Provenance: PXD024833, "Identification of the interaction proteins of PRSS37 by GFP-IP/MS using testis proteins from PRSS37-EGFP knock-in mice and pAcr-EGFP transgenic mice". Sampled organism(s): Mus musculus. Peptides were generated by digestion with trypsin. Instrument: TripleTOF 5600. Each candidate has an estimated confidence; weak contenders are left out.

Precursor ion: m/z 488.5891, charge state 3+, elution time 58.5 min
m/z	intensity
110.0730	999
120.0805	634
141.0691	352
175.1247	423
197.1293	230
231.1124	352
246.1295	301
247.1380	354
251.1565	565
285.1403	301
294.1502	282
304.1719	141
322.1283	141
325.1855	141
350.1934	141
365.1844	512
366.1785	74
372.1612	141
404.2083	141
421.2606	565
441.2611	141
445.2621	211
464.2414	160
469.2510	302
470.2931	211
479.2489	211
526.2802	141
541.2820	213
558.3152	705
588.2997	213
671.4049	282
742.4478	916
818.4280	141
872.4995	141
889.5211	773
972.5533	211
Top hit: ADQLM[+15.9949]FALHFVR - fairly confident
Modified residues: oxidation on M5
Molecular formula: C67H102N18O17S
Calculated monoisotopic mass: 1462.7391 Da
Intensity explained: 49%
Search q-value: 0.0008
Protein: Cytoplasmic dynein 2 heavy chain 1 (Dync2h1, Q45VK7)
Taxon: Mus musculus
Observed mass: 1462.745 Da
Order not fixed by the main ion series: A1-M5, F10-R12
Matched peaks: 421.26 (y3) | 558.32 (y4) | 671.40 (y5) | 742.45 (y6) | 889.52 (y7) | 445.26 (y7²⁺) | 872.50 (y7-NH3) | 972.55 (y8-CH4SO) | 285.14 (HF internal) | 110.07 (H immonium) | 120.08 (F immonium)